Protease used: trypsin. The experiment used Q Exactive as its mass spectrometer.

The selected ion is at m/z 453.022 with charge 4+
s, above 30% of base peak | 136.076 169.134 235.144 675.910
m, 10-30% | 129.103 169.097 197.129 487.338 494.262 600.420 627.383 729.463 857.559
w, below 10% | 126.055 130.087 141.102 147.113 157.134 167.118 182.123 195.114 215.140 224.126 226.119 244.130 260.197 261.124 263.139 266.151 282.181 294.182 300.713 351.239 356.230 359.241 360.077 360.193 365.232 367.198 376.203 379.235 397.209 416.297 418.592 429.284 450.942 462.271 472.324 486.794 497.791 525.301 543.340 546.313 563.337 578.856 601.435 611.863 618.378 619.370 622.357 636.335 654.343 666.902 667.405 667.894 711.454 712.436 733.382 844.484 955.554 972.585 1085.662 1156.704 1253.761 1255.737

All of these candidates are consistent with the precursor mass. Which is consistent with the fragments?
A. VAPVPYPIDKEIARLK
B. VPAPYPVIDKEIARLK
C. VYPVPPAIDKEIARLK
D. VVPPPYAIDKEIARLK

The answer is C. Per candidate, the matched b and y ions number 14 for A, 15 for B, 23 for C and 16 for D.

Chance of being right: 99%
Assignments:
y1-H2O	129.103
y1-NH3	130.087
imm. Y	136.076
PA-CO internal	141.102
y1	147.113
PP-CO internal	167.118
PA internal	169.097
PV-CO internal	169.134
PP internal	195.114
PV internal	197.129
a2	235.144
DK internal	244.130
y2	260.197
YP internal	261.124
b2	263.139
PPA internal	266.151
PAI internal	282.181
PVP internal	294.182
y5++	300.713
y6-H2O++	356.230
b3	360.193
y6++	365.232
PPAI internal	379.235
PAID internal	397.209
y3	416.297
y11+++	418.592
y7++	429.284
y12+++	450.942
PVPPA internal	462.271
y8++	486.794
y4	487.338
PPAID internal	494.262
PAIDK internal	525.301
y9++	543.340
y10++	578.856
y5	600.420
y11-H2O++	618.378
PPAIDK internal	622.357
y11++	627.383
PAIDKE internal	654.343
y12-H2O++	666.902
y12-H2O++ isotope	667.405
y12++	675.910
y6-H2O	711.454
y6-NH3	712.436
y6	729.463
y7	857.559
y8-NH3	955.554
y8	972.585
y9	1085.662
y10	1156.704
y11	1253.761